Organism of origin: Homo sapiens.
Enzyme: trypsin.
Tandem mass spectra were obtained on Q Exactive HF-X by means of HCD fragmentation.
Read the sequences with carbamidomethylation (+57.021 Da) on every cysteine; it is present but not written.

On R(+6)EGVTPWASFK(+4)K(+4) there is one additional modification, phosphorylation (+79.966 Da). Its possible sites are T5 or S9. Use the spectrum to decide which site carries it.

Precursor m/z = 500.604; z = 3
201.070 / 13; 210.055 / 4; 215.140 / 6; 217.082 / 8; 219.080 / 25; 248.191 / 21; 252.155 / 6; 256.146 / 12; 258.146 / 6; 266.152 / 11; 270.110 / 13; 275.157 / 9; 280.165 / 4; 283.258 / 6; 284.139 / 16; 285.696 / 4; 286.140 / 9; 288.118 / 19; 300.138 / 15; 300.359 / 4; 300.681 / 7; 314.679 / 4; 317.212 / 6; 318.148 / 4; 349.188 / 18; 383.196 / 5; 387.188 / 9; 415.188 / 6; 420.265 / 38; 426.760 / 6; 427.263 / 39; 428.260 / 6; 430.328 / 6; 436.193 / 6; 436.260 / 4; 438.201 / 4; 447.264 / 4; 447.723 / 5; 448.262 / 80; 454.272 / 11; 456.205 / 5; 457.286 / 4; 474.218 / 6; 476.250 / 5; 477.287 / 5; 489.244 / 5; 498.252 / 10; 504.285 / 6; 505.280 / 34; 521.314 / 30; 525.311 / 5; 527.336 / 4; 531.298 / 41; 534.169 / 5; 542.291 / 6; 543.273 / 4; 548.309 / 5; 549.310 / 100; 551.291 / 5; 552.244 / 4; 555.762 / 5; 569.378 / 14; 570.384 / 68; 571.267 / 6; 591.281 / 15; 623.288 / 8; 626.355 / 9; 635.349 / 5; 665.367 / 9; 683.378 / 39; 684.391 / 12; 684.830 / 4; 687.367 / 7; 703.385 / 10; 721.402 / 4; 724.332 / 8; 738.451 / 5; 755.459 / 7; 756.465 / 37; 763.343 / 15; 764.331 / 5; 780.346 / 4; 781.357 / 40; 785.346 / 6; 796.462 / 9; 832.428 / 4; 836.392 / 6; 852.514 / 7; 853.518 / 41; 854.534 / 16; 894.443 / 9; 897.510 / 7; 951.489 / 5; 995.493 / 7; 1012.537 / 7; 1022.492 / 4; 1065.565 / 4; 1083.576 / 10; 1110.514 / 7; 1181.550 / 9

Supporting ion data: b5++ at 275.157, b5 at 549.310 and y7 at 951.489. Fit: S9, not T5. S9 carries the modification: R(+6)EGVTPWAS(ph)FK(+4)K(+4).

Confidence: 99%
Assigned peaks: 283.258 is y2; 430.328 is y3; 951.489 is y7; 476.250 is y7++; 349.188 is b3; 448.262 is b4; 549.310 is b5; 275.157 is b5++; 832.428 is b7; 570.384 is y5-H3PO4; 285.696 is y5-H3PO4++; 756.465 is y6-H3PO4; 853.518 is y7-H3PO4; 427.263 is y7-H3PO4++; 531.298 is b5-H2O; 266.152 is b5-H2O++; 314.679 is b6-H2O++; 626.355 is b11-H3PO4++; 420.265 is a4; 521.314 is a5; 258.146 is internal GVT; 286.140 is internal EGV; 387.188 is internal EGVT